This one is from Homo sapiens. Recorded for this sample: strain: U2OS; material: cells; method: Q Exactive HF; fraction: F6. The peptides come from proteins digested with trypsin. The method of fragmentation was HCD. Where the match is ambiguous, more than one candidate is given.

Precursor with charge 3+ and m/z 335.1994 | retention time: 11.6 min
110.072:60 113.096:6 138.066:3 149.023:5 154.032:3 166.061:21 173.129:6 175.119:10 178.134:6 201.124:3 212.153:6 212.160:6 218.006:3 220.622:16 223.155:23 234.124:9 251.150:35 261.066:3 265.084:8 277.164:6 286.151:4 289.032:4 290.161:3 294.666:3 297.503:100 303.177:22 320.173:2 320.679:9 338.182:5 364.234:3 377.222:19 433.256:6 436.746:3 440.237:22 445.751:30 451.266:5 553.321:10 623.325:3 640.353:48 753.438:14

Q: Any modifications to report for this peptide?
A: No modifications to list.

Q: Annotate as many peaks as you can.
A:
- y1 +R, 175.119
- y2 +Q, 303.177
- y3 +H, 440.237
- y3 2+, 220.622
- y4 +I, 553.321
- y4 2+, 277.164
- y5 +S, 640.353
- y5 2+, 320.679
- y6 +L, 753.438
- y6 2+, 377.222
- y7 2+ +H, 445.751
- y7 3+, 297.503
- b2 +IH, 251.150
- b3 +L, 364.234
- b4 +S, 451.266
- y2-NH3, 286.151
- y5-NH3, 623.325
- y7-H2O 2+, 436.746
- b4-H2O, 433.256
- a2, 223.155
- int. LS-CO, 173.129
- int. LS, 201.124
- int. HLS-H2O, 320.173
- int. HLS, 338.182
- imm H, 110.072

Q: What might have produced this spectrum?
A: IHLSIHQR
Chance of being right: 99%